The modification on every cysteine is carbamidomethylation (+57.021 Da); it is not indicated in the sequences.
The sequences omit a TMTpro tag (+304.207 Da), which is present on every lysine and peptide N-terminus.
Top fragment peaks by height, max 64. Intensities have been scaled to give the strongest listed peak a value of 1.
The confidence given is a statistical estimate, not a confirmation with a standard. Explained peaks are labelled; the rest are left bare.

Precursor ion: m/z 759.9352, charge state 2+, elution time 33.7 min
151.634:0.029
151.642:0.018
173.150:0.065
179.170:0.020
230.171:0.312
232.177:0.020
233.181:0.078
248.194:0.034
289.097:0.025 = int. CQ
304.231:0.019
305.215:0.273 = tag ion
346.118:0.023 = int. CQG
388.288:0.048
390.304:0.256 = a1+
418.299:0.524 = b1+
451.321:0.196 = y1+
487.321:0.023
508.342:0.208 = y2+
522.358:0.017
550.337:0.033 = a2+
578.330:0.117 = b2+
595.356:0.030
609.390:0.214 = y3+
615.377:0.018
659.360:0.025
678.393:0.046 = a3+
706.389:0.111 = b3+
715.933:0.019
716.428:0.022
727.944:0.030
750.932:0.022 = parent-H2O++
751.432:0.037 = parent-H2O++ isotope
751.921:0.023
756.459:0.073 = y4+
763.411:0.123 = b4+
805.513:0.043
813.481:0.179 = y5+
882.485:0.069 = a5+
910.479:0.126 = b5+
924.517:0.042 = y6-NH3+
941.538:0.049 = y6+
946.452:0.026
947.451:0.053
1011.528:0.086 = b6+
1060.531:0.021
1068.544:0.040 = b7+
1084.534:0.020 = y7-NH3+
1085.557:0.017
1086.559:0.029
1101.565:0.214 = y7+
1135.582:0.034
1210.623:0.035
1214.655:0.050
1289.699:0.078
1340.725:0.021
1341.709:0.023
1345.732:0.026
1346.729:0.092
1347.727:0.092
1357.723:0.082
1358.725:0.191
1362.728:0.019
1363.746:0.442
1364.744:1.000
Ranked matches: {"ICQGFTGK": "99%"}
Calculated mass: 1517.8521 Da | Precursor error: +2.4 ppm | Bonds covered: 7 of 7 | From protein: Succinate--CoA ligase [ADP/GDP-forming] subunit alpha, mitochondrial (SUCLG1, P53597) | Organism: Homo sapiens | Cleavage: one end was not made by the enzyme | Stretches of unproven order: none

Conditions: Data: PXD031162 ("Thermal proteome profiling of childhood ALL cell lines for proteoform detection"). The specimen is from Homo sapiens. Conditions of this sample: material: cells; health: childhood B cell precursor acute lymphoblastic leukemia; extract: soluble protein after heat treatment; fraction: 56. Cleavage enzyme: trypsin. How were the spectra acquired? On Q Exactive HF, using HCD.